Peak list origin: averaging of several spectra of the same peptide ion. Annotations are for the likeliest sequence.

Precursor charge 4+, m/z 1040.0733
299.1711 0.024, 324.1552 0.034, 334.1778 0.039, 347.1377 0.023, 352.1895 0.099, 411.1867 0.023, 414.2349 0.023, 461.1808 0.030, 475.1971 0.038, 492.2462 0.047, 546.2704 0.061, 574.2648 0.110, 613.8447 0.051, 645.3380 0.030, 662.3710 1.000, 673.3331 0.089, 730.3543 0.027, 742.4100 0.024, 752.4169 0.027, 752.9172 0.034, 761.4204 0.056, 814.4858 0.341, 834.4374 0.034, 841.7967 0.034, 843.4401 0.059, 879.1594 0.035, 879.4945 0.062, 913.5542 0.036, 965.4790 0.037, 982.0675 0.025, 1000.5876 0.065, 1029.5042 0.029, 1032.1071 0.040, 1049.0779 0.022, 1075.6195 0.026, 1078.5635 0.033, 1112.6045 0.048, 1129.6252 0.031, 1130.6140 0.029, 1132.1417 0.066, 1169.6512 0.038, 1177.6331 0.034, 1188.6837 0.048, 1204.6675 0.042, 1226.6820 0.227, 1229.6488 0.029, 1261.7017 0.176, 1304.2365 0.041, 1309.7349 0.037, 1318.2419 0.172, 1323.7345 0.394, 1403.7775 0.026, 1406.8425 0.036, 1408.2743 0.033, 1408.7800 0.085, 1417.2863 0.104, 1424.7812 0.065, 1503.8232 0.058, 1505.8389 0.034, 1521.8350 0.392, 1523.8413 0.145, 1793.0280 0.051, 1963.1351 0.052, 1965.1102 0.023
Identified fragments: 324.1552 internal PPE | 347.1377 b3+ | 411.1867 internal PPES | 461.1808 b5+ | 546.2704 a6+ | 574.2648 b6+ | 613.8447 y11++ | 645.3380 a7+ | 662.3710 y12++ | 673.3331 b7+ | 730.3543 b8+ | 752.4169 y14-H2O++ | 752.9172 y14-H2O++ 13C | 761.4204 y14++ | 814.4858 y7+ | 841.7967 b25+++ | 843.4401 b9+ | 879.4945 b26+++ | 913.5542 y8+ | 1000.5876 y9+ | 1029.5042 b11+ | 1112.6045 b22++ | 1129.6252 y10+ | 1130.6140 y10+ 13C | 1204.6675 b24++ | 1226.6820 y11+ | 1323.7345 y12+ | 1408.7800 b28-H2O++ | 1424.7812 y13+ | 1503.8232 y14-H2O+ | 1521.8350 y14+
Possible sequences: {"VC[Carbamidomethyl]SGGIVGLGETVKDRAGLLLQLAN[Deamidated]LPTPPESVPINMLVK": "probable, 90%"}
Modified residues: carbamidomethylation on C2 and deamidation on N25; Chemical formula: C184H314N48O56S2; Intensity explained: 68%; Cleavages seen: 18 of 39; Protein match: Biotin synthase (bioB, P12996)

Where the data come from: The sample under study is from Escherichia coli. Which fragmentation method? HCD.